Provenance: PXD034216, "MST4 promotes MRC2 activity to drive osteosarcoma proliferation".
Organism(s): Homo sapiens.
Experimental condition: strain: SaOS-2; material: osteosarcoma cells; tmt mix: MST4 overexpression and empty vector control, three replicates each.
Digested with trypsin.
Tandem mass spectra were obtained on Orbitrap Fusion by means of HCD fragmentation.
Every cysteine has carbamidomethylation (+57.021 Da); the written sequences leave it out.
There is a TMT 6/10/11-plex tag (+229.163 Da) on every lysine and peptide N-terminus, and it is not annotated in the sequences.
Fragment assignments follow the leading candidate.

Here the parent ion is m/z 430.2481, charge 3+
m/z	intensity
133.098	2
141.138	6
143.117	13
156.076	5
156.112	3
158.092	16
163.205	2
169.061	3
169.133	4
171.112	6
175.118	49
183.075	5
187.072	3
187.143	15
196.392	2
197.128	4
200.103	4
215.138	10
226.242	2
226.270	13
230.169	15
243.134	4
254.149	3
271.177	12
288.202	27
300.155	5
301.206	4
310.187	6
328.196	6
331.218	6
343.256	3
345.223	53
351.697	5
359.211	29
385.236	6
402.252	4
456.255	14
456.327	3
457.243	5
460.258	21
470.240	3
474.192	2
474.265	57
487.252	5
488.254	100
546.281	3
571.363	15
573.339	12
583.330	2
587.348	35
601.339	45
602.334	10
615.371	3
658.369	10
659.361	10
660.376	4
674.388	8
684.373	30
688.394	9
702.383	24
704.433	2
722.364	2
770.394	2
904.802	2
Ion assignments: int. GI-CO = 143.12 | y1-NH3 = 158.09 | int. EG-H2O = 169.06 | int. GI = 171.11 | y1 = 175.12 | int. EG = 187.07 | int. LT-CO = 187.14 | int. LT-H2O = 197.13 | int. LT = 215.14 | whole tag = 230.17 | int. EL = 243.13 | y2-NH3 = 271.18 | y2 = 288.20 | int. LEG = 300.16 | y3-NH3 = 328.20 | a1 = 331.22 | y3 = 345.22 | b1 = 359.21 | y4-H2O = 456.26 | y4-NH3 = 457.24 | a2 = 460.26 | b2-H2O = 470.24 | y4 = 474.27 | b2 = 488.25 | a3 = 573.34 | b3-H2O = 583.33 | y5 = 587.35 | b3 = 601.34 | a4 = 674.39 | b4-H2O = 684.37 | y6 = 688.39 | b4 = 702.38
Candidates:
1. EELTLEGIR | 99%
Modified residues: only the fixed ones
Molecular formula: C53[13C]4H98N13[15N]O19
Theoretical neutral mass: 1287.7237 Da
Precursor mass error: -1.0 ppm
Intensity explained: 81%
Bond coverage: 8 of 8
From protein: Eukaryotic initiation factor 4A-I (EIF4A1, P60842)
Protein positions: 239-247
Organism: Homo sapiens
Precursor neutral mass: 1287.722 Da
Residues the ladder does not order: none